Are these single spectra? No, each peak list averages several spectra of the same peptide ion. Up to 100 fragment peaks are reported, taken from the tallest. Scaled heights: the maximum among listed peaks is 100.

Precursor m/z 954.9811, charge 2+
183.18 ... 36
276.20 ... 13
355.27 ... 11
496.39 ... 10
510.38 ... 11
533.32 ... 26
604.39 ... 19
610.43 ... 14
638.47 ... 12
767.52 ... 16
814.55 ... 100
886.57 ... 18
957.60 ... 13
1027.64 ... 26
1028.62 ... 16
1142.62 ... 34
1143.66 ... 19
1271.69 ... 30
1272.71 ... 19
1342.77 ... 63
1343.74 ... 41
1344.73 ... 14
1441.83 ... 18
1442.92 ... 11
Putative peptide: GEAPLVAEDAAAPLAAADEK, almost certain, 99%
Monoisotopic mass: 1907.9476 Da; Explained intensity: 83%
Matched peaks: y8 814.55; y14 1342.77; y14 iso1 1343.74; y12 1142.62; y13 1271.69; y5 533.32; y11 1027.64; y13 iso1 1272.71; y6 604.39; y12 iso1 1143.66; y15 1441.83; b8 767.52; y11 iso1 1028.62; a7 610.43; y2 276.20; b7 638.47; y15 iso1 1442.92; b4 355.27

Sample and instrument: The sample was sourced from Zea mays. MS2 fragmentation method: HCD. Expect fragment mass errors of up to 0.5 m/z.